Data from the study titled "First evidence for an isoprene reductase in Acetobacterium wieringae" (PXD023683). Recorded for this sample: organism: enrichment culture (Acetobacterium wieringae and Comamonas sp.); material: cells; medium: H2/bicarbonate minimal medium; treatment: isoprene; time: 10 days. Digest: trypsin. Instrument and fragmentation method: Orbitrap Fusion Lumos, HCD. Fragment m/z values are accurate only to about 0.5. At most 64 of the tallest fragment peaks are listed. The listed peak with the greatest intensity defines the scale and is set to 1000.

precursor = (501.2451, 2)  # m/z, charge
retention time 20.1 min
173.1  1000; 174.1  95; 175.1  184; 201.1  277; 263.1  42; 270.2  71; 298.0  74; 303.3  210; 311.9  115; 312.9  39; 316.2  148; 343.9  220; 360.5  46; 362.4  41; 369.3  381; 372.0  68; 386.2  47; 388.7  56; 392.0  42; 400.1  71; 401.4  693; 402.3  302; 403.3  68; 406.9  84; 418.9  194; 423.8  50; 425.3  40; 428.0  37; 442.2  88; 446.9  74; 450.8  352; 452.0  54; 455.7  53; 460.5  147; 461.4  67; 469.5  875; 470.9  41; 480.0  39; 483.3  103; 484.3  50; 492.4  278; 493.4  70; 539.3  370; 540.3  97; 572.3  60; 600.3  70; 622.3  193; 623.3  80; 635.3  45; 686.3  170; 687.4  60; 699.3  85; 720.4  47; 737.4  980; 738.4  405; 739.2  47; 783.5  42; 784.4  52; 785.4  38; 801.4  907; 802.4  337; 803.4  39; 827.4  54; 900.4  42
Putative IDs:
* TVDM(+15.99)HVQR (very high)
Elemental formula: C40H68N14O14S | Calculated monoisotopic mass: 1000.4760 Da | Precursor mass error: -0.4 ppm | Intensity explained: 54% | Backbone bonds with an ion: 7 of 7 | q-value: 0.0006 | Precursor neutral mass: 1000.476 Da
Peak annotations:
a2: 173.1
y1: 175.1
b2: 201.1
y4++: 270.2
y2: 303.3
b3: 316.2
y5++: 343.9
y6++: 401.4
y3: 402.3
y3 M+1: 403.3
y7++: 450.8
p-H2O++: 492.4
y4: 539.3
y4 M+1: 540.3
b5: 600.3
y5: 686.3
y5 M+1: 687.4
b6: 699.3
y6-NH3: 784.4
y6: 801.4
y6 M+1: 802.4
b7: 827.4
y7: 900.4